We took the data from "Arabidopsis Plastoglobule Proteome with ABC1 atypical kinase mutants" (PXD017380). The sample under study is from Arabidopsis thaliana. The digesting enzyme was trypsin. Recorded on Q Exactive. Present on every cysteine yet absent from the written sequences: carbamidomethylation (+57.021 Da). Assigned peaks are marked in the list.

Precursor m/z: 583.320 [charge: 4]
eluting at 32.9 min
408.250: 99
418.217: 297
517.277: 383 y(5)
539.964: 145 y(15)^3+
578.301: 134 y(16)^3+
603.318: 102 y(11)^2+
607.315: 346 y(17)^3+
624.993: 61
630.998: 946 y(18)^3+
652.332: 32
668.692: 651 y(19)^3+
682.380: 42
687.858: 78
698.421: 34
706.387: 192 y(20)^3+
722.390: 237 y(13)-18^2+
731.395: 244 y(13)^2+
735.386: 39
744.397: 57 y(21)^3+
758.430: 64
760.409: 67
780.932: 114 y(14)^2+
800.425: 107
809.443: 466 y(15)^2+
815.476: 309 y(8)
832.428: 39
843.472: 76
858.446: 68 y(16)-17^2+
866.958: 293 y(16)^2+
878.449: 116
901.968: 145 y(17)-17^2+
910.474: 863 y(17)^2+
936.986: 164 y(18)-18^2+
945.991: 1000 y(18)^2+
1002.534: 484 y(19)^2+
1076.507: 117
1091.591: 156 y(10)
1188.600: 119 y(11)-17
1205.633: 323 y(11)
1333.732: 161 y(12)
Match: VNILASDGVQKNFEGKLVGADR (confidence 0.99)
Modified residues: none; Chemical formula: C101H168N30O33; Calculated monoisotopic mass: 2329.2390 Da; Intensity explained: 86%; Neutral mass: 2329.251 Da